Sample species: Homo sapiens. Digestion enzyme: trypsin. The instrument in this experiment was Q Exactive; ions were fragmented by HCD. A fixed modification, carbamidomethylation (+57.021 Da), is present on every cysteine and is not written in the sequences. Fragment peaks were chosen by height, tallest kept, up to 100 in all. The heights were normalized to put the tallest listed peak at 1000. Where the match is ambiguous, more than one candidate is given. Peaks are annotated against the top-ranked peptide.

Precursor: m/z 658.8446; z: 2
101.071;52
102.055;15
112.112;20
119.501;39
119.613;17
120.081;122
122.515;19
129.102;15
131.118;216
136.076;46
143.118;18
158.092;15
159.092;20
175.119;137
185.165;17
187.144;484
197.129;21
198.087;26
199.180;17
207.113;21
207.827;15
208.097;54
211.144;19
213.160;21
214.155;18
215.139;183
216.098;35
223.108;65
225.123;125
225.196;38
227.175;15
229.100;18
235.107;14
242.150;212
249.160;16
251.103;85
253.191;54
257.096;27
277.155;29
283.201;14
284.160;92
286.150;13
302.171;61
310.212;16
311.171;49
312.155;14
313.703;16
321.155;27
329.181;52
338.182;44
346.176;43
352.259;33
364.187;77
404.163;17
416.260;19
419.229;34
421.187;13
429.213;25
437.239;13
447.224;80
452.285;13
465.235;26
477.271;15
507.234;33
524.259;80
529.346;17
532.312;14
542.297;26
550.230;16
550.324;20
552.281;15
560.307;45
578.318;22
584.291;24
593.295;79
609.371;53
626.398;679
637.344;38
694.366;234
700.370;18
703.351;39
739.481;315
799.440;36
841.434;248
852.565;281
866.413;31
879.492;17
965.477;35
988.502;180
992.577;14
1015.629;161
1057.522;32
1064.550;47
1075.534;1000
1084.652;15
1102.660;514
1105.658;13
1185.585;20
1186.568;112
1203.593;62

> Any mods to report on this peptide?
None to report.

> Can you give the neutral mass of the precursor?
M = (m/z − 1.00728) × 2 = 1315.675 Da.

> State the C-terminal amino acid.
It is arginine (R).

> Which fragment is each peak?
ion	m/z
y1	175.119
y2	338.182
y3	524.259
y4	637.344
y5	694.366
y6	841.434
y7	988.502
y8	1075.534
y9	1203.593
b2	242.150
b3	329.181
y1-17	158.092
y2-17	321.155
y3-17	507.234
y8-18	1057.522
y9-18	1185.585
y9-17	1186.568
y9-18(2+)	593.295
b2-17	225.123
b3-18	311.171
b3-17	312.155
a2	214.155
immonium Q	101.071
immonium F	120.081
immonium Y	136.076
immonium W	159.092

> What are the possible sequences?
{"IQSFFGLWYR": 0.99}

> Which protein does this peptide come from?
Rab-interacting lysosomal protein (RILP, Q96NA2), residues 340 to 349.

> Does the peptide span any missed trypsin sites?
Zero missed sites.

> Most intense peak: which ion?
The m/z 1075.534 peak is y8, meaning the last 8 residues (SFFGLWYR), charge 1+.

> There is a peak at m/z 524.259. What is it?
It is y3 at m/z 524.259: the last 3 residues (WYR), charge 1+.